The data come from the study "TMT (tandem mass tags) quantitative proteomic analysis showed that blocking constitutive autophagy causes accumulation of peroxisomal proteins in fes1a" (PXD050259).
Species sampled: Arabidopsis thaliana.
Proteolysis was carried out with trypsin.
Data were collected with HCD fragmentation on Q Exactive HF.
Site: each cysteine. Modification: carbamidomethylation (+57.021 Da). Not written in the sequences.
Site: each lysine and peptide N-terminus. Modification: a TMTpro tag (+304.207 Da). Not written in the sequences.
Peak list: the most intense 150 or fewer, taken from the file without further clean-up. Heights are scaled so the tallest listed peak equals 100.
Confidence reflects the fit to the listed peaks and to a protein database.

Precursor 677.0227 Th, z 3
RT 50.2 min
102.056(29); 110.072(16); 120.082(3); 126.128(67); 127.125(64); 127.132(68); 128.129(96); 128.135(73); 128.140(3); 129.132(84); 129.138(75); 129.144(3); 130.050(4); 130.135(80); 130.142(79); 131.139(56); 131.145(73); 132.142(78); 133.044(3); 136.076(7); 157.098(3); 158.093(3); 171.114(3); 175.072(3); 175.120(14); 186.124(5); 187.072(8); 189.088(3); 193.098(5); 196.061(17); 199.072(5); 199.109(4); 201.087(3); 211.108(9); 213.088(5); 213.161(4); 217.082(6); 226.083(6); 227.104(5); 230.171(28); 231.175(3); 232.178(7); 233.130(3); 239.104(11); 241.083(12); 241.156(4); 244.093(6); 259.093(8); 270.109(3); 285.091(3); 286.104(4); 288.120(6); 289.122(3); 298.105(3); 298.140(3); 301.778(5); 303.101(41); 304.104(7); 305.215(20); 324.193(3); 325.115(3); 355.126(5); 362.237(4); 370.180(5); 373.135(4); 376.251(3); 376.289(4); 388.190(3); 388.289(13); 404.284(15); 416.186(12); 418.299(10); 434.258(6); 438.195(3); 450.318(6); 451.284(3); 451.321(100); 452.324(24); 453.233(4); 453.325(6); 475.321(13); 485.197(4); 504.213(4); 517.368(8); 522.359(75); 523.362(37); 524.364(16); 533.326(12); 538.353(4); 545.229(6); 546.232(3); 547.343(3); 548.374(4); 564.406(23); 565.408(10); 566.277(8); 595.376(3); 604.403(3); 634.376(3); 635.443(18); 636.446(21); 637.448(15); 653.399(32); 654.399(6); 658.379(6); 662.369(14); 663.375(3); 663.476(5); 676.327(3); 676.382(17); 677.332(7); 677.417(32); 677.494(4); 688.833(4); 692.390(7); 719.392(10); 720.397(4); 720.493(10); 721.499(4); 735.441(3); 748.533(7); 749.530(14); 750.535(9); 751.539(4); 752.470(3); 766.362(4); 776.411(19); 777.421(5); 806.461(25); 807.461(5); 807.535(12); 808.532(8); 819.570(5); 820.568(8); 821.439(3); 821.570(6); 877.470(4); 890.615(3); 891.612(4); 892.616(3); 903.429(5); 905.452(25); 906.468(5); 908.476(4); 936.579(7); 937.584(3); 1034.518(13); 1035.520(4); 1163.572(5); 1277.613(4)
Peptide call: VEEGGEEENVMAK
How sure: strong
Modifications: only the fixed ones
Calculated monoisotopic mass: 2028.0331 Da
Precursor mass error: +6.5 ppm
Bonds covered: 10 of 12
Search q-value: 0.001
Measured neutral mass: 2028.046 Da
Fragment assignments: [(102.056, "immonium E"), (126.128, "reporter"), (127.125, "reporter"), (127.132, "reporter"), (128.129, "reporter"), (128.135, "reporter"), (128.140, "reporter"), (129.132, "reporter"), (129.138, "reporter"), (129.144, "reporter"), (130.135, "reporter"), (130.142, "reporter"), (131.139, "reporter"), (131.145, "reporter"), (132.142, "reporter"), (226.083, "internal-EGG-18"), (244.093, "internal-EGG"), (305.215, "cleaved tag"), (355.126, "internal-EEN-18"), (373.135, "internal-EEN"), (376.289, "a1"), (404.284, "b1"), (451.321, "y1"), (452.324, "y1 isotope"), (453.325, "y1 2nd isotope"), (522.359, "y2"), (523.362, "y2 isotope"), (524.364, "y2 2nd isotope"), (533.326, "b2"), (634.376, "a3"), (653.399, "y3"), (654.399, "y3 isotope"), (662.369, "b3"), (663.375, "b3 isotope"), (719.392, "b4"), (720.397, "b4 isotope"), (735.441, "y4-17"), (752.470, "y4"), (776.411, "b5"), (905.452, "b6")]